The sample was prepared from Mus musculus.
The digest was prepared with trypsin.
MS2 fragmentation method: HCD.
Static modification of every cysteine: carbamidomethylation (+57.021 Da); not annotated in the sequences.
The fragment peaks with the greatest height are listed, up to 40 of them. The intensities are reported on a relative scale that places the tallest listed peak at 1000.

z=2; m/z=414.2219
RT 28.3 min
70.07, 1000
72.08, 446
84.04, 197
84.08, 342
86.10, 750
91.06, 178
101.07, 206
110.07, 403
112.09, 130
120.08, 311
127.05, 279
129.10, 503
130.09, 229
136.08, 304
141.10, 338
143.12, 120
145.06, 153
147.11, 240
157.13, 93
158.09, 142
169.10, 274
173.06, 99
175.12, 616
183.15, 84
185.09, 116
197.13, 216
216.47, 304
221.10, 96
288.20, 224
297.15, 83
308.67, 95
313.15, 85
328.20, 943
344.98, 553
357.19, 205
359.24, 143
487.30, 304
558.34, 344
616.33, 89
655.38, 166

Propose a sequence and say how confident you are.
GDPAQALR
Est. probability: 0.99

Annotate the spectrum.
[(70.07, "immonium P"), (84.04, "immonium Q-NH3"), (86.10, "immonium L/I"), (101.07, "immonium Q"), (112.09, "immonium R-NH3"), (141.10, "int(PA-CO)"), (145.06, "a2"), (158.09, "y1-NH3"), (169.10, "int(PA)"), (173.06, "b2"), (175.12, "y1"), (288.20, "y2"), (297.15, "int(PAQ)"), (328.20, "y6 2+"), (359.24, "y3"), (487.30, "y4"), (558.34, "y5"), (655.38, "y6")]

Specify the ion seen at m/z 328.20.
For m/z 328.20, the assignment is y6 2+: the last 6 residues (PAQALR), charge 2+.

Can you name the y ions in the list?
y1, y2, y3, y4, y5 and y6.

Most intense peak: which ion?
That's immonium P at m/z 70.07, in other words the immonium ion of proline.

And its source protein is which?
Transmembrane protein 102 (Tmem102, Q3UPR7), residues 479 to 486.